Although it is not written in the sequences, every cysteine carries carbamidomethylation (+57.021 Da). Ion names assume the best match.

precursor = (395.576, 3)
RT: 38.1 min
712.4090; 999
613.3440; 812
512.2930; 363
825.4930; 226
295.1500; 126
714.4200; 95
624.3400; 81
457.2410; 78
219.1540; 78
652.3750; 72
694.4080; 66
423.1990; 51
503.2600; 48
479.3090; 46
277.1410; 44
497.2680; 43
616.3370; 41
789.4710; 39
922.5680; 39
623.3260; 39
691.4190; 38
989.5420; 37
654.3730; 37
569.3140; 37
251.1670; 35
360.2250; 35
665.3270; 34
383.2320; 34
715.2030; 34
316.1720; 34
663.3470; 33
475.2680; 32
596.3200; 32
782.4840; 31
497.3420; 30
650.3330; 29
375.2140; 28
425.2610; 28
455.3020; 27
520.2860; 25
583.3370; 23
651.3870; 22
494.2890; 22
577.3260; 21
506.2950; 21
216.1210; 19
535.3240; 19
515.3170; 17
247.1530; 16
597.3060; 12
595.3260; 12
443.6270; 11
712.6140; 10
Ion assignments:
712.4090	y6
613.3440	y5
512.2930	y4
825.4930	y7
295.1500	y2-NH3
360.2250	b3
596.3200	y5-NH3
425.2610	y3
455.3020	b4-H2O
595.3260	y5-H2O
Top candidate: FVIIVTSLHR - very strong, 99%
Mods: none
Formula: C56H93N15O13
Monoisotopic mass: 1183.7077 Da
Intensity explained: 62%
Bonds covered: 5 of 9

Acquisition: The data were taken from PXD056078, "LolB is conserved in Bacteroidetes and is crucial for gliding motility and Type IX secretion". The sample under study is from Flavobacterium johnsoniae. The digest was prepared with trypsin. The instrument in this experiment was timsTOF Pro.